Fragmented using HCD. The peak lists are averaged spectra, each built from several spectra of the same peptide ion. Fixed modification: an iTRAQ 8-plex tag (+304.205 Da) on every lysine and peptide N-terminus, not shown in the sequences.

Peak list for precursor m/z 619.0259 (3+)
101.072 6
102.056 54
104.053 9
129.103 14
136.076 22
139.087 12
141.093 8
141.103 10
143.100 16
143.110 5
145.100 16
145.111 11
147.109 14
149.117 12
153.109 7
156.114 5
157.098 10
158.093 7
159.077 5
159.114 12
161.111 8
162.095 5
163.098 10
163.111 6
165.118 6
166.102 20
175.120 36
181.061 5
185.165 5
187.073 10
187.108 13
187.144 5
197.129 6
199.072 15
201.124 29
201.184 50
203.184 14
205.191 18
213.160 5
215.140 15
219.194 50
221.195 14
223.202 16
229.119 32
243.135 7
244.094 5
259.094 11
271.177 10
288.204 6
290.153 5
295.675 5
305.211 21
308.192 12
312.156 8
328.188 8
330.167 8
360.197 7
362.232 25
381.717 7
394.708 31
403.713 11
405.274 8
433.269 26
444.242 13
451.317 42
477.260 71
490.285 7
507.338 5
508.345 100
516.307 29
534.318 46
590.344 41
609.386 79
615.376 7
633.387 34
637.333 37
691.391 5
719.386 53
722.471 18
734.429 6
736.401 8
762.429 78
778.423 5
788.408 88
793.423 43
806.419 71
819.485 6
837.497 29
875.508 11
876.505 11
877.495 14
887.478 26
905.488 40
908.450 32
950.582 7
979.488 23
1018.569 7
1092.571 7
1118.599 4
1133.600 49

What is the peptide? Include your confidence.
{"GDLESVLDLTGK": 0.99}

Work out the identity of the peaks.
102.056 Imm-E
159.077 internal TG
159.114 internal SV-CO
185.165 internal VL-CO
187.108 internal SV
187.144 internal LT-CO
197.129 internal LT-H2O
201.124 internal DL-CO
213.160 internal VL
215.140 internal LT
229.119 internal DL
243.135 internal LE
305.211 cleaved tag
312.156 internal LES-H2O
328.188 internal VLD
330.167 internal LES
362.232 b1
451.317 y1
477.260 b2
590.344 b3
609.386 y3
691.391 a4
719.386 b4
722.471 y4
778.423 a5
788.408 b5-H2O
806.419 b5
819.485 y5-H2O
837.497 y5
877.495 a6
887.478 b6-H2O
905.488 b6
950.582 y6
1018.569 b7
1133.600 b8

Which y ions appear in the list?
y1, y3, y4, y5 and y6.

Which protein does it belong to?
Phenylalanine--tRNA ligase beta subunit (pheT, P07395), residues 619 to 630.

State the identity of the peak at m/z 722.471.
The m/z 722.471 peak is y4, meaning the last 4 residues (LTGK), charge 1+.

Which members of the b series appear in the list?
b1, b2, b3, b4, b5, b6, b7 and b8.